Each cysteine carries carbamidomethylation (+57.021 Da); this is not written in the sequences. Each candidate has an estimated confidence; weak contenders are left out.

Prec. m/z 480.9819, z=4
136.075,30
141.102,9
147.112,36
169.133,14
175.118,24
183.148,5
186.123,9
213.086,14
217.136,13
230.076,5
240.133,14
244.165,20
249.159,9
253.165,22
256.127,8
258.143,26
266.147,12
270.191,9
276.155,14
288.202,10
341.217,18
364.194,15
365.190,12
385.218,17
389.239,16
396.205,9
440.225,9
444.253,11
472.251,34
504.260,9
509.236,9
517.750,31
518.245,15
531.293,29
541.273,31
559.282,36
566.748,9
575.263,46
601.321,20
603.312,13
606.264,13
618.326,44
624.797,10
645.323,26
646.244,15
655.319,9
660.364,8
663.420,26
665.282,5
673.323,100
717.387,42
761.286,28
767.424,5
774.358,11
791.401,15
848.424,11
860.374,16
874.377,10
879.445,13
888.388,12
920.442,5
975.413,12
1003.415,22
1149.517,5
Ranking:
1) LRDSSNVDNEMRDIEK 0.99
Modifications: none
Formula: C76H129N25O31S
Theoretical neutral mass: 1919.9007 Da
Bonds covered: 14 of 15
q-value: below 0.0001
From protein: SLC2A13 (MEDL_59130, A0A8S3UT14)
Position in protein: 225-240
Taxon: Mytilus edulis
Measured neutral mass: 1919.898 Da
Peak identities: y1+ 147.112, int. DN 230.076, b2-NH3+ 253.165, y2-H2O+ 258.143, b2+ 270.191, y2+ 276.155, b3+ 385.218, y3+ 389.239, y6++ 396.205, a4+ 444.253, b4+ 472.251, y4+ 504.260, y8-NH3++ 509.236, y8++ 517.750, b5-H2O+ 541.273, b5+ 559.282, y9-NH3++ 566.748, y9++ 575.263, y10++ 624.797, b6-H2O+ 655.319, y5+ 660.364, b6+ 673.323, y6+ 791.401, y7+ 920.442, y9+ 1149.517

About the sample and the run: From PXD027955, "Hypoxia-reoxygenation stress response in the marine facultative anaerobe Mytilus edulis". The sample was obtained from Mytilus edulis. The protease used was trypsin. MS/MS acquired on Q Exactive.